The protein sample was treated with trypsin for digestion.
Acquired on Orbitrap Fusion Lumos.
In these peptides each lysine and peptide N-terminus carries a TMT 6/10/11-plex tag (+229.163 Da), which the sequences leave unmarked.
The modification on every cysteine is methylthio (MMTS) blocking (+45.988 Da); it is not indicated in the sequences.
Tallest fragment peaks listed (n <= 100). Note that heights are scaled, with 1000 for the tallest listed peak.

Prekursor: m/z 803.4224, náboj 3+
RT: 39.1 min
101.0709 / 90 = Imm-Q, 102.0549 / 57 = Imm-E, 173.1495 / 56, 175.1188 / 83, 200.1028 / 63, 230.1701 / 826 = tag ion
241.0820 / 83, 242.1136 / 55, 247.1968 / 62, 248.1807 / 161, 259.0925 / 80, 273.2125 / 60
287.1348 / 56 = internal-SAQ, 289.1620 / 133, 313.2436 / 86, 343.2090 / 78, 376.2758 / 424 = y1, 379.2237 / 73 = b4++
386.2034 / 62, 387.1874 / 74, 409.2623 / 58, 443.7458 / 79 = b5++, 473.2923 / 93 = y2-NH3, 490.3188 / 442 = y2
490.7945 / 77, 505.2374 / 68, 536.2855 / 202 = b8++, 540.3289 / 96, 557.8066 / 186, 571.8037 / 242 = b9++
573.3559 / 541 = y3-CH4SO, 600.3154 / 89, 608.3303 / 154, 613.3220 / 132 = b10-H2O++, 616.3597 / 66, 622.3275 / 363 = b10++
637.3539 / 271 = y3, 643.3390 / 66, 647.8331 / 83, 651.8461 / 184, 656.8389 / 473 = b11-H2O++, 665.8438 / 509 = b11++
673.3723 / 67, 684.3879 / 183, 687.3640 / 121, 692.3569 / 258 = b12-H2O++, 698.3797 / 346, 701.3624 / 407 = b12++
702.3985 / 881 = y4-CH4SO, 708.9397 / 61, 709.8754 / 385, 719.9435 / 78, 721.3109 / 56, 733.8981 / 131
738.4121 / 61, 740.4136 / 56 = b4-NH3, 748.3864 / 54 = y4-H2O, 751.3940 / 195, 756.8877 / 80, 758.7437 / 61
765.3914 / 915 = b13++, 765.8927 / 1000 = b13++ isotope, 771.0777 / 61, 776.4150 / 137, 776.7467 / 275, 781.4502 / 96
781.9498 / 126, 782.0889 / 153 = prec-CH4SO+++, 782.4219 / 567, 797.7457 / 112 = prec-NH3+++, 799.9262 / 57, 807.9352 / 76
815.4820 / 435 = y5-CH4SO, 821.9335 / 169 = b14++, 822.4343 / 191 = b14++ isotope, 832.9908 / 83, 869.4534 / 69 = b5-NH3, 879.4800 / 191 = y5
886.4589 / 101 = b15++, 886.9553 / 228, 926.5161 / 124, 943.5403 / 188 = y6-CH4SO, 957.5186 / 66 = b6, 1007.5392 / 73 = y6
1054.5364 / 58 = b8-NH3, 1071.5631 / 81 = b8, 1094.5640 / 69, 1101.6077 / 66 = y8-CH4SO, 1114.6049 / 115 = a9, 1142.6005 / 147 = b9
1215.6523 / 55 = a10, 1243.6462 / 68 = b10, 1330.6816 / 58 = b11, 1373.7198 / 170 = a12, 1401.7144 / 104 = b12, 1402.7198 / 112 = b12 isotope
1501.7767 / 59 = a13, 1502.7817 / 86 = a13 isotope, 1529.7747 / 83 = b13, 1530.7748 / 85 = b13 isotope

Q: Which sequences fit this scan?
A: ERLEEAGGATSAQIEM(+15.99)NK, secure

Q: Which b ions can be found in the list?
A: b4, b5, b6, b8, b9, b10, b11, b12, b13, b14 and b15.